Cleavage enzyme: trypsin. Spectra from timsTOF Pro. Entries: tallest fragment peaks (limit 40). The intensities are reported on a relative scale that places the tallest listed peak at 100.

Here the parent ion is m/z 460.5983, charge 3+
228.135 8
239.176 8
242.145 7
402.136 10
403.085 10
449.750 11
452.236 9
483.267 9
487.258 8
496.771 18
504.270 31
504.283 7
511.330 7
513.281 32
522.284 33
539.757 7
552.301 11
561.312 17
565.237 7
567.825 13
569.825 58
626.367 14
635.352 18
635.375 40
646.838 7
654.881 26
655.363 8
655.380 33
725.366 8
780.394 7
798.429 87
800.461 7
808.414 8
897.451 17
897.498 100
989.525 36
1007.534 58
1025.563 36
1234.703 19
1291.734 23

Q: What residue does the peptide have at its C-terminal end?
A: Lysine, symbol K.

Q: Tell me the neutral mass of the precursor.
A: That works out to 1378.773 Da: (m/z − 1.00728) × 3.

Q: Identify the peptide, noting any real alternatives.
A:
- AGLLQVYIHTHK (99%)

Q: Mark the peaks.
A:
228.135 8 internal QV
239.176 8 n/a
242.145 7 b3+
402.136 10 n/a
403.085 10 n/a
449.750 11 n/a
452.236 9 n/a
483.267 9 n/a
487.258 8 n/a
496.771 18 n/a
504.270 31 y4-H2O+
504.283 7 internal LQVY
511.330 7 n/a
513.281 32 y8++
522.284 33 y4+
539.757 7 n/a
552.301 11 n/a
561.312 17 y9-NH3++
565.237 7 n/a
567.825 13 n/a
569.825 58 y9++
626.367 14 y10++
635.352 18 y5+
635.375 40 n/a
646.838 7 n/a
654.881 26 y11++
655.363 8 n/a
655.380 33 y11++ isotope
725.366 8 n/a
780.394 7 n/a
798.429 87 y6+
800.461 7 n/a
808.414 8 n/a
897.451 17 n/a
897.498 100 y7+
989.525 36 n/a
1007.534 58 y8-H2O+
1025.563 36 y8+
1234.703 19 y10-NH3+
1291.734 23 y11-NH3+